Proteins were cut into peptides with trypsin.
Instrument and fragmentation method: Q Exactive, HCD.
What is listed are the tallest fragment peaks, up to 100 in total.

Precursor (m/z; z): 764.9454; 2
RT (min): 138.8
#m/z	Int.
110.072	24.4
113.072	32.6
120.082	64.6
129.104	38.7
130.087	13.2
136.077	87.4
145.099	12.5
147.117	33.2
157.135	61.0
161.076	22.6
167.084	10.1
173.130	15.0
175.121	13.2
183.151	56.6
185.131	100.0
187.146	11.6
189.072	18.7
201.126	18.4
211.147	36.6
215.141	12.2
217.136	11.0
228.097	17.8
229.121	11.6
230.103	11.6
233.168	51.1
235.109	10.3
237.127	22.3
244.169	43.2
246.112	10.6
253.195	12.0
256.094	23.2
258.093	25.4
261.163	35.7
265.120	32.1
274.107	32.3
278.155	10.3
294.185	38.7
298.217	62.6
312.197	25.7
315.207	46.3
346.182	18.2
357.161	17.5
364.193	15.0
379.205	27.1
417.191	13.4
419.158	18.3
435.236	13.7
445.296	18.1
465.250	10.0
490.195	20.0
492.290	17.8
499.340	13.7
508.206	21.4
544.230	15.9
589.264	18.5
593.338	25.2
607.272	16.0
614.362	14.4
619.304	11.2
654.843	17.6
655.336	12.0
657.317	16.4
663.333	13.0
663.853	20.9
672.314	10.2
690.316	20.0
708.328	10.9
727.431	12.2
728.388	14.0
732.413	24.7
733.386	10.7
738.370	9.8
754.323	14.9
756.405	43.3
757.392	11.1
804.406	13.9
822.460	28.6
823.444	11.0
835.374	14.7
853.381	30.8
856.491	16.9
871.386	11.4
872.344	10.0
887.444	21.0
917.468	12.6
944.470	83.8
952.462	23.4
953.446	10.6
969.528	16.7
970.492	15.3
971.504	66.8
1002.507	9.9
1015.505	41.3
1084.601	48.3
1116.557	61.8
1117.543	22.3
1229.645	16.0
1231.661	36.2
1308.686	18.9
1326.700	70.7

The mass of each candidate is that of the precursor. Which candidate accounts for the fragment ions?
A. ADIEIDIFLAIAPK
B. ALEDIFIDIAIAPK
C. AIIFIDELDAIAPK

C; AIIFIDELDAIAPK. Count the b and y ions that match: 4 for A, 5 for B and 10 for C.

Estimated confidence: near certain
Peak assignments: b2 (185.131); y9 (971.504); Imm-F (120.082); b3 (298.217); a2 (157.135); y10 (1084.601); y3 (315.207); y2 (244.169); y1-H2O (129.104); y11 (1231.661); y1 (147.117); y8 (856.491); y6 (614.362); y5 (499.340); y1-NH3 (130.087); y7 (727.431)